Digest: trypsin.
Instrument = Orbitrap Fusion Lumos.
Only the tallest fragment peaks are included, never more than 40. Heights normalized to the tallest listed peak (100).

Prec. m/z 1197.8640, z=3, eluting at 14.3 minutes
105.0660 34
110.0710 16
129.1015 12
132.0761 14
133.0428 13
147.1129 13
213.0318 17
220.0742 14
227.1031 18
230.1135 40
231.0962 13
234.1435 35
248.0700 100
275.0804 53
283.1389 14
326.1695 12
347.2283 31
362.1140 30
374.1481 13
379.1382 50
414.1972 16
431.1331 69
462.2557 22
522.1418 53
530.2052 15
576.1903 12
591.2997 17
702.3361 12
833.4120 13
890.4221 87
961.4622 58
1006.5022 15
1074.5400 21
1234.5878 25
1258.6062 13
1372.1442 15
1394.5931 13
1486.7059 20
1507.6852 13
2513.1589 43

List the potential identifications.
- SC[+57.0215]NC[+57.0215]VTELDGQVENLHLDLC[+57.0215]C[+57.0215]LAGNQEDLSK 0.99

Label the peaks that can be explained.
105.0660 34 none
110.0710 16 Imm-H
129.1015 12 y1-H2O+
132.0761 14 none
133.0428 13 Imm-C(cam)
147.1129 13 y1+
213.0318 17 none
220.0742 14 a2+
227.1031 18 none
230.1135 40 none
231.0962 13 internal TE
234.1435 35 y2+
248.0700 100 b2+
275.0804 53 internal C[+57.0215]N
283.1389 14 none
326.1695 12 none
347.2283 31 y3+
362.1140 30 b3+
374.1481 13 internal NC[+57.0215]V
379.1382 50 none
414.1972 16 internal LDGQ
431.1331 69 none
462.2557 22 y4+
522.1418 53 b4+
530.2052 15 none
576.1903 12 none
591.2997 17 y5+
702.3361 12 y6-NH3+
833.4120 13 y7+
890.4221 87 y8+
961.4622 58 y9+
1006.5022 15 none
1074.5400 21 y10+
1234.5878 25 y11+
1258.6062 13 none
1372.1442 15 none
1394.5931 13 y12+
1486.7059 20 none
1507.6852 13 y13+
2513.1589 43 y22+

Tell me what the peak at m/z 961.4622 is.
The annotation at m/z 961.4622 is y9+, which stands for the last 9 residues (AGNQEDLSK), charge 1+.

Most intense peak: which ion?
m/z 248.0700 is due to b2+, that is, the first 2 residues (SC), charge 1+.